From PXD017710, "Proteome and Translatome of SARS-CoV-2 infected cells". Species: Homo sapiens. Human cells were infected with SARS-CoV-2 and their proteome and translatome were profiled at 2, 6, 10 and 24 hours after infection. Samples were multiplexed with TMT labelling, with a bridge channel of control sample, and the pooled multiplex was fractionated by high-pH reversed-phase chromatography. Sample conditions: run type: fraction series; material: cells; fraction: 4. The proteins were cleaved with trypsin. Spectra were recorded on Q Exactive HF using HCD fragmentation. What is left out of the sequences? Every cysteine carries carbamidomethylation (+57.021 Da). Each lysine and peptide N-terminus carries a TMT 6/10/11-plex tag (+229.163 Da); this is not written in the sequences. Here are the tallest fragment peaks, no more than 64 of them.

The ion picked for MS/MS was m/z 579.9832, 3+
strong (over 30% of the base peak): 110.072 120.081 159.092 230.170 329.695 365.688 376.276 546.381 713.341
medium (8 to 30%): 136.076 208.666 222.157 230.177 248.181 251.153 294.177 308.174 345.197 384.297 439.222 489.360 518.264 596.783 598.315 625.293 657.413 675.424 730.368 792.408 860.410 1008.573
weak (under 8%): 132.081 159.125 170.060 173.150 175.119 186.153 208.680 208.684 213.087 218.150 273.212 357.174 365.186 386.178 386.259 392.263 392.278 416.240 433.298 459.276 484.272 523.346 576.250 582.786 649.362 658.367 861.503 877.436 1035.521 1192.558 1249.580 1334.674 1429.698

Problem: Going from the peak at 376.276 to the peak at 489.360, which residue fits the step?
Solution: gap=113.084; residue=leucine or isoleucine (L/I); residue mass=113.084

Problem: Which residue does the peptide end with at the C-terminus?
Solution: Lysine [K].

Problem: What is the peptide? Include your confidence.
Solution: DRNDFWEGIK (confident, 99%)

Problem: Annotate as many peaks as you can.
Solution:
120.081 → F immonium
159.092 → W immonium
230.170 → whole tag
251.153 → b2(2+)
308.174 → b3(2+)
345.197 → b1
357.174 → b4-NH3(2+)
365.688 → b4(2+)
376.276 → y1
386.178 → int RND
439.222 → b5(2+)
484.272 → b2-NH3
489.360 → y2
546.381 → y3
596.783 → b7(2+)
598.315 → b3-NH3
625.293 → b8(2+)
657.413 → y4-H2O
675.424 → y4
713.341 → b4-NH3
730.368 → b4
860.410 → b5-NH3
861.503 → y5
877.436 → b5
1008.573 → y6
1192.558 → b7
1249.580 → b8

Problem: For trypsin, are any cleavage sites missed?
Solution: 1 in total, after R2.